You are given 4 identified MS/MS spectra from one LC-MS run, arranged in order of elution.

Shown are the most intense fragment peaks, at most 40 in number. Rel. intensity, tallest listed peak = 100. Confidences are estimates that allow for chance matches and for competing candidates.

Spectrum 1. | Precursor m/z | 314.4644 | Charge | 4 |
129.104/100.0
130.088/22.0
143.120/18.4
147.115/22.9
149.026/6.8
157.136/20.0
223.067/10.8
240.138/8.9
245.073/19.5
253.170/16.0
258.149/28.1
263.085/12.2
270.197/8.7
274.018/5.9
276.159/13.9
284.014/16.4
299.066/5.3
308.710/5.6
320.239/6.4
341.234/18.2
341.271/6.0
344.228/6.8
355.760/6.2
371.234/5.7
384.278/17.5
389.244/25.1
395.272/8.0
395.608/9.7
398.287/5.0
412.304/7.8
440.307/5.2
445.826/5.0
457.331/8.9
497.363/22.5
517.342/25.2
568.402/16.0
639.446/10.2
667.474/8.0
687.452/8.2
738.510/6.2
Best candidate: ALRVKAVKLEK (very high)
Protein's organism: Homo sapiens
Peak identities:
y1 147.12
y2 276.16
y3 389.24
y4 517.34
y5^2+ 308.71
y6 687.45
y6^2+ 344.23
y10^3+ 395.27
b3 341.23
b4 440.31
b5 568.40
b6 639.45
b7 738.51
y1-H2O 129.10
y1-NH3 130.09
y2-H2O 258.15
y3-H2O 371.23
a2 157.14
internal LR 270.20
internal RVK 384.28
internal LRVK 497.36
y10^3+ isotope 395.61

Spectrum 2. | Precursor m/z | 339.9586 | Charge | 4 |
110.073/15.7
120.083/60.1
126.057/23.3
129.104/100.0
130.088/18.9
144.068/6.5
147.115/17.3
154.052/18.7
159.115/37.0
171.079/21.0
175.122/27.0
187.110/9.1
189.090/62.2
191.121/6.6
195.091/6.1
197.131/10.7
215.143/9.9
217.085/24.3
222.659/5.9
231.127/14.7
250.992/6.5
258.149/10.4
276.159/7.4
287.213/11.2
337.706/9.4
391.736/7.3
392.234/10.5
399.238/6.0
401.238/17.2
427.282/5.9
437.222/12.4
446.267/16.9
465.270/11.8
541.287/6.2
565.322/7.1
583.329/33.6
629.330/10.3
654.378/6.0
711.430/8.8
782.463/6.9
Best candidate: LKSVFAKHGLEK (very high)
Protein's organism: Homo sapiens
Peak identities:
y1 147.12
y2 276.16
y4 446.27
y5 583.33
y6 711.43
y7 782.46
y7^2+ 391.74
y8^2+ 465.27
y1-H2O 129.10
y1-NH3 130.09
y2-H2O 258.15
y5-H2O 565.32
internal HGLE 437.22
imm. H 110.07
imm. F 120.08

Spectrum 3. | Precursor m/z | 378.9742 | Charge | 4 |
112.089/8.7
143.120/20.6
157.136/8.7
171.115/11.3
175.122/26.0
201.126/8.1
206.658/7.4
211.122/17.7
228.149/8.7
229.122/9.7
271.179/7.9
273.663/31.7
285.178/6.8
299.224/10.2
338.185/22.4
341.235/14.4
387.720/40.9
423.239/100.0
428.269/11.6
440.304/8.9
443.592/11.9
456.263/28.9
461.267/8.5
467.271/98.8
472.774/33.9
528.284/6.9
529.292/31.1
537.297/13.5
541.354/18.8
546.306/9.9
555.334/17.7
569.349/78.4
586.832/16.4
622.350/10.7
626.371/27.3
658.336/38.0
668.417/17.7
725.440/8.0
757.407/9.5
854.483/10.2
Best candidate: LARVEVAVESQRR (very high)
Protein's organism: Homo sapiens
Peak identities:
y1 175.12
y4^2+ 273.66
y5^2+ 338.19
y6^2+ 387.72
y7^2+ 423.24
y8^2+ 472.77
y9^2+ 537.30
y10^2+ 586.83
y11^3+ 443.59
y12^3+ 467.27
b3 341.24
b4 440.30
b5 569.35
b5^2+ 285.18
b6 668.42
y4-NH3 529.29
y5-NH3 658.34
y6-NH3 757.41
a2 157.14
a5 541.35
internal VA-CO 143.12
internal VA 171.12
internal VE-CO 201.13
internal AR 228.15
internal VE 229.12
internal ARVE 456.26
imm. R-NH3 112.09

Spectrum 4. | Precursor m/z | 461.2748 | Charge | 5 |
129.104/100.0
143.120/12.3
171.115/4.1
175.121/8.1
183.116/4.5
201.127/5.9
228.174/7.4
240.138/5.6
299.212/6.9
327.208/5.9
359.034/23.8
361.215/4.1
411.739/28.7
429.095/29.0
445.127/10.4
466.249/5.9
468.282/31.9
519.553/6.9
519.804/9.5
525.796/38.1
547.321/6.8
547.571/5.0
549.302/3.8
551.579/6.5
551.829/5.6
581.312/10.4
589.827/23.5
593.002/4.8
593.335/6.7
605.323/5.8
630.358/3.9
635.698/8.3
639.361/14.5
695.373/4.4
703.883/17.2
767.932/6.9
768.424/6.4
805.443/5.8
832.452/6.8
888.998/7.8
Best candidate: VKAVKLEKEVQDLTVRYQR (very high)
Protein's organism: Homo sapiens
Peak identities:
y1 175.12
y3 466.25
y5^2+ 361.22
y6^2+ 411.74
y7^2+ 468.28
y8^2+ 525.80
y9^2+ 589.83
y10^2+ 639.36
y11^2+ 703.88
y12^2+ 767.93
y13^2+ 832.45
y14^2+ 889.00
y14^3+ 593.00
y15^3+ 635.70
b2 228.17
b3 299.21
y4-NH3 605.32
y6-NH3 805.44
y9-NH3^2+ 581.31
y10-H2O^2+ 630.36
y11-NH3^2+ 695.37
internal AV-CO 143.12
internal AV 171.12
internal TV-H2O 183.12
internal TV 201.13
y14^3+ isotope 593.34

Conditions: Organism of origin: Homo sapiens. Digestion: trypsin. Frag. method: HCD.